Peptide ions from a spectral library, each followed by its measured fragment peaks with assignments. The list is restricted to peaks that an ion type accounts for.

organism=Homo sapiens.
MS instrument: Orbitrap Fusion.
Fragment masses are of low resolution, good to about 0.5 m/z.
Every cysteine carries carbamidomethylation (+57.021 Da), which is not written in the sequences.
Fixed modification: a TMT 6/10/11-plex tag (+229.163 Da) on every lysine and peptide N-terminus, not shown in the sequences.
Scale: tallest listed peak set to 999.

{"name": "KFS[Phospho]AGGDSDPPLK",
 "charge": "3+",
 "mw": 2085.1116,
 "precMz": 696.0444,
 "mz": [663.39,653.27,683.36,702.20,342.15,684.36,552.25,1305.55,376.08,402.12,586.25,1306.38,437.80,885.31],
 "int": [999,460,433,162,118,110,86,83,81,78,76,35,22,22],
 "ann": ["precursor-H3PO4+++","b9-H3PO4++","y4","b9++ or b10-H3PO4++","y4++","y4 iso1","b7-H3PO4++","b9-H3PO4","y1","b3-H3PO4++","y3","b9-H3PO4 iso1","b4-H3PO4++","y6"]}
Confidence: secure, 99%

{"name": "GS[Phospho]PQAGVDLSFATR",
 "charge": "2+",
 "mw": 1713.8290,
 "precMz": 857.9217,
 "mz": [1261.56,694.33,356.14,848.91,923.32,1036.49,1021.33,454.05,965.45,1262.52,750.26,709.35,1243.55,287.20,652.30,695.22,1123.52,494.23,679.20,906.29,1330.61,1134.34,908.34],
 "int": [999,595,489,406,235,198,197,174,152,100,90,72,60,56,51,49,48,46,44,42,36,30,26],
 "ann": ["y12","y6","b2-H3PO4","precursor-H2O++","b8-H3PO4","y10 or b9-H3PO4","b8","b2","y9","y12 iso1","b5","b6-H3PO4","y12-H2O","b1","b5-H3PO4","y6 iso1","b10-H3PO4","y4","b4","b7","y13-H3PO4","b9","y8"]}
Confidence: secure, 99%

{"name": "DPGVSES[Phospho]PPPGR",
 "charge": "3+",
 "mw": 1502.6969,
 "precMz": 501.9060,
 "mz": [499.19,426.18,598.26,296.65,505.17,523.25,345.16,329.15,808.33,685.23,262.16,469.27,442.40,667.31,175.07,599.21,657.42],
 "int": [999,927,662,459,406,390,385,369,285,249,232,170,162,100,82,75,70],
 "ann": ["b3","y4","b4","y6-H3PO4++","y5-H2O","y5","b1","y3","y8-H3PO4","b5","y5++","precursor-H3PO4+++","b7-H3PO4++","b5-H2O","y1","b4 iso1","a5"]}
Confidence: secure, 98%

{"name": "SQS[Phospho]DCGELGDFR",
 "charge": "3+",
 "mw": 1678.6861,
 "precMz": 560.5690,
 "mz": [322.13,607.26,494.20,629.25,527.91,793.27,315.08,975.31,846.25,736.29,789.24,175.10,317.21,305.11,445.17,514.21,437.19,1073.29,495.21,794.23,727.15,953.38,608.27,944.24,976.20],
 "int": [999,553,523,426,349,324,295,254,202,144,131,106,79,76,74,73,69,69,69,66,66,56,47,37,37],
 "ann": ["y2","y5","y4","b4-H3PO4","precursor-H3PO4+++","y7","b4-H3PO4++","b7-H3PO4","b6-H3PO4","y6","b5-H3PO4","y1","b1","y2-NH3","b2","b3-H3PO4","y3","b7","y4 iso1","y7 iso1","b4","y8","y5 iso1","b6","b7-H3PO4 iso1"]}
Confidence: probable, 95%
Other possibilities: S[Phospho]QSDCGELGDFR - outside chance, 5%